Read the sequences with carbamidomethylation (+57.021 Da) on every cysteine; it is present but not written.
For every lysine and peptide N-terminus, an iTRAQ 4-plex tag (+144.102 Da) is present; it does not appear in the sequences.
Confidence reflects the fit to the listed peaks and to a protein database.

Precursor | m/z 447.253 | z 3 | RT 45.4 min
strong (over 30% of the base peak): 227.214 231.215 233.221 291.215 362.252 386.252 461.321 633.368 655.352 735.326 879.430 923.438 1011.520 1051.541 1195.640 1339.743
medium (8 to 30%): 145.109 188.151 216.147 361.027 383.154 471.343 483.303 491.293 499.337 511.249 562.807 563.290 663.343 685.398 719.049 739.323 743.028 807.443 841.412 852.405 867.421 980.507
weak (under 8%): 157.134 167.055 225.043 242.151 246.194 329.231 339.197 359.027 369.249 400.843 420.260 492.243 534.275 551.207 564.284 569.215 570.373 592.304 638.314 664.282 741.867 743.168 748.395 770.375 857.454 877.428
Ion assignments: no ion series assigned
First choice: unassigned

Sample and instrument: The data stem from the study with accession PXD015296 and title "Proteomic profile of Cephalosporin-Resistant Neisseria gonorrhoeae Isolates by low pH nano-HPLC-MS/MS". The origin of the sample is Neisseria gonorrhoeae. The study compares the whole-cell proteomes of three extended-spectrum cephalosporin-resistant Neisseria gonorrhoeae clinical isolates with the susceptible reference strain ATCC 49226 to explore resistance mechanisms. All four strains were labelled with iTRAQ 4plex, mixed, and fractionated by high-pH reversed-phase chromatography before low-pH nano-LC-MS/MS. Conditions of this sample: material: cells; medium: GC agar; time: 20 h growth; extract: whole-cell lysate, tryptic peptides; itraq channels: reference strain ATCC 49226 (114) and three cephalosporin-resistant clinical isolates (115, 116, 117). Proteins were cut into peptides with trypsin. Analysis was carried out on Q Exactive.